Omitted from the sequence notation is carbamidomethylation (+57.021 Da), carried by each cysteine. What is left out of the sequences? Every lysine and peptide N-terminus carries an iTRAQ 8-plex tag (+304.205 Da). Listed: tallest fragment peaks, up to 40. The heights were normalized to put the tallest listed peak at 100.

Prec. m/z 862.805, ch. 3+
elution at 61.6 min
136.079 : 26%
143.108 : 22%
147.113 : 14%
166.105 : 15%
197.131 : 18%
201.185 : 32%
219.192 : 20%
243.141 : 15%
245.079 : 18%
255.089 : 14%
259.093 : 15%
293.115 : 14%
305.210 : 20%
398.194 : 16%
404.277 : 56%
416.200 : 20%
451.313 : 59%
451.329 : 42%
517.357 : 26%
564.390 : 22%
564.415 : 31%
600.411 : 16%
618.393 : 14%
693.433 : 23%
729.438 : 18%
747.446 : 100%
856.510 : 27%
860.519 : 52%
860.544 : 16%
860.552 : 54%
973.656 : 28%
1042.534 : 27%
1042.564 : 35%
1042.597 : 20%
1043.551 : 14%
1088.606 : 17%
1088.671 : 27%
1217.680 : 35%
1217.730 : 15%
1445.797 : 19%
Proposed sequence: VLTELLDELDVGEYEIK
Confidence in the match: 0.99
Modified residues: only the fixed ones | Chemical formula: C103[13C]14H192N24[15N]2O38 | Bonds covered: 11 of 16 | Precursor neutral mass: 2585.393 Da
Ions assigned:
747.45  b4
451.31  y1
404.28  b1
1217.68  b8
1042.56  y6
856.51  y4
136.08  imm Y
517.36  b2
693.43  y3
564.39  y2
305.21  whole tag
1445.80  b10
729.44  b4-H2O
600.41  b3-H2O
860.54  b5

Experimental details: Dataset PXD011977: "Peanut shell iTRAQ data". The specimen is from Arachis hypogaea. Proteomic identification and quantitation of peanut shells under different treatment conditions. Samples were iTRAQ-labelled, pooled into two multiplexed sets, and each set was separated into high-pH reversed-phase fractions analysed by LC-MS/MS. Sample conditions: run type: fraction series; material: shell; extract: high-pH reversed-phase peptide fraction; itraq channels: mixed treatment conditions. The protease here was trypsin. The instrument used was TripleTOF 5600.